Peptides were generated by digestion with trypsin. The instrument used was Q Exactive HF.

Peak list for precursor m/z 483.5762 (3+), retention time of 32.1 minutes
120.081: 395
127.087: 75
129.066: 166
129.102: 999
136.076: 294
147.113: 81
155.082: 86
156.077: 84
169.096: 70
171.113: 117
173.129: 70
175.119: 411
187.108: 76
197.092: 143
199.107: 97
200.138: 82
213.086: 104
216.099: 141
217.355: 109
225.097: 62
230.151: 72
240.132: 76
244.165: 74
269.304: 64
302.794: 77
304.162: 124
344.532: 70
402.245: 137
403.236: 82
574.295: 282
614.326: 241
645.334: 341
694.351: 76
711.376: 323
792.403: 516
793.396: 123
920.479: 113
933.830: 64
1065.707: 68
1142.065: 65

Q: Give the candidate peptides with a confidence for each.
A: TNDPTKFAGNVER
How sure: 0.99

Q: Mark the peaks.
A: 120.08 [Imm-F]; 175.12 [y1]; 216.10 [b2]; 304.16 [y2]; 574.30 [y5]; 645.33 [y6]; 792.40 [y7]

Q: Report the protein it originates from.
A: NAD dependent epimerase/dehydratase (AFUA_6G13740, Q4WLF2, Aspergillus fumigatus), residues 241 to 253; number of other genes with the same peptide: 1.